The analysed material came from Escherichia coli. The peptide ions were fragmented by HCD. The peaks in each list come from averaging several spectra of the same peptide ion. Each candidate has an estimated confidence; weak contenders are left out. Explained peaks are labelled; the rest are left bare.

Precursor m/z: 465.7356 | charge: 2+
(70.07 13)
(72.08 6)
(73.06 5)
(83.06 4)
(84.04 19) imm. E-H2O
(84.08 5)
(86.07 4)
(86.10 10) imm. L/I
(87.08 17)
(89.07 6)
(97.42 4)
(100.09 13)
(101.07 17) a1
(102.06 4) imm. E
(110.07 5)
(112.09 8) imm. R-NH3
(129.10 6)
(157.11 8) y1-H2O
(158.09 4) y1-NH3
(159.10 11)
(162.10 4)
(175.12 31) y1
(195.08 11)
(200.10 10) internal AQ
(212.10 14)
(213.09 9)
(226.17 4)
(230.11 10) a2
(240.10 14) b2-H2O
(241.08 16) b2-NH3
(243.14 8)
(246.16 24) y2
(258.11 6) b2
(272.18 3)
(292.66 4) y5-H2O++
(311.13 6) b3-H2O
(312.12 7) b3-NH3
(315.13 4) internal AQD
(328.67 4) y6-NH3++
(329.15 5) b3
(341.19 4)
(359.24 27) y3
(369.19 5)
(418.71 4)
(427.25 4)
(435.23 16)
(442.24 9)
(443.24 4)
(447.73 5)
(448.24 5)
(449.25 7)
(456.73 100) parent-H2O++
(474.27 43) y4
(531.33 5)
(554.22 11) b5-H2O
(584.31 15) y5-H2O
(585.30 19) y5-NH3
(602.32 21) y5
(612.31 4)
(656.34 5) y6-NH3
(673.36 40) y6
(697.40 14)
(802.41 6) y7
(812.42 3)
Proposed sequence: QEAQDIAR
Certainty: high, 99%
Chemical formula: C37H63N13O15
Monoisotopic mass: 929.4567 Da
Backbone bonds with an ion: 7 of 7
Source protein: S-ribosylhomocysteine lyase (luxS, P45578)
Protein positions: 137-144
Order not shown by the fragments: none